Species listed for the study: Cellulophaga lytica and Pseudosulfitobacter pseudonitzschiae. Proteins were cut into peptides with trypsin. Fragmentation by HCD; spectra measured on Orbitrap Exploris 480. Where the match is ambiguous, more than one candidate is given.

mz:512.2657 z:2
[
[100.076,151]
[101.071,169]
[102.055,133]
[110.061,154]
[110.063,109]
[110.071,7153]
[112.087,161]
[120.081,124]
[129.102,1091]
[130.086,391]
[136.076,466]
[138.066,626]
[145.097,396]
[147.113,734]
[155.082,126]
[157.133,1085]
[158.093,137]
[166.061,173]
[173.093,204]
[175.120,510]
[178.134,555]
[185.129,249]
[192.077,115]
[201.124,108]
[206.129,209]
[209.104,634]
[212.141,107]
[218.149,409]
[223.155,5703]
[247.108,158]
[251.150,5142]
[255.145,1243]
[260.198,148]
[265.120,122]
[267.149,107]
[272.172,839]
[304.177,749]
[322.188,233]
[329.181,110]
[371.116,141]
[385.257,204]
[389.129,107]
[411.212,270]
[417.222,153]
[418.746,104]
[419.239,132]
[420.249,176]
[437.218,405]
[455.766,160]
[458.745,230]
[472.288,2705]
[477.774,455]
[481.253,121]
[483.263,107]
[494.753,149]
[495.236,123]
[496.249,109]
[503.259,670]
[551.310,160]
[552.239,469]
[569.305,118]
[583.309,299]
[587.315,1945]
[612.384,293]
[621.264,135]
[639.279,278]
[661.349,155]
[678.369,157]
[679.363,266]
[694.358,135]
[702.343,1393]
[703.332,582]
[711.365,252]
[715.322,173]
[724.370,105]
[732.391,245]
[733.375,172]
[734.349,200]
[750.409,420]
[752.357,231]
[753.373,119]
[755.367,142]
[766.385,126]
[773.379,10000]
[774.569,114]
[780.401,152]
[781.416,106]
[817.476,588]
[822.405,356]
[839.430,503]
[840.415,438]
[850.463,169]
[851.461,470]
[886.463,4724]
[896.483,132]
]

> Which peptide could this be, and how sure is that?
* HLADDSIPR 0.99

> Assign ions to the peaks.
110.071: immonium H
112.087: immonium R-17
157.133: int(LA-28)
158.093: y1-17
175.120: y1
185.129: int(LA)
201.124: int(SI)
223.155: a2
251.150: b2
255.145: y2-17
272.172: y2
304.177: b3-18
322.188: b3
385.257: y3
389.129: int(ADDS)
437.218: b4
472.288: y4
503.259: precursor-18^2
552.239: b5
569.305: y5-18
587.315: y5
621.264: b6-18
639.279: b6
702.343: y6
734.349: b7-18
752.357: b7
755.367: y7-18
773.379: y7
886.463: y8

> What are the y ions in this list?
y1, y2, y3, y4, y5, y6, y7 and y8.

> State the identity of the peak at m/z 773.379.
m/z 773.379 is y7: the last 7 residues (ADDSIPR), charge 1+.

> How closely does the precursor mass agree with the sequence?
The theoretical m/z is 512.2645, which gives an error of +2.3 ppm.

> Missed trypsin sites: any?
No missed cleavages.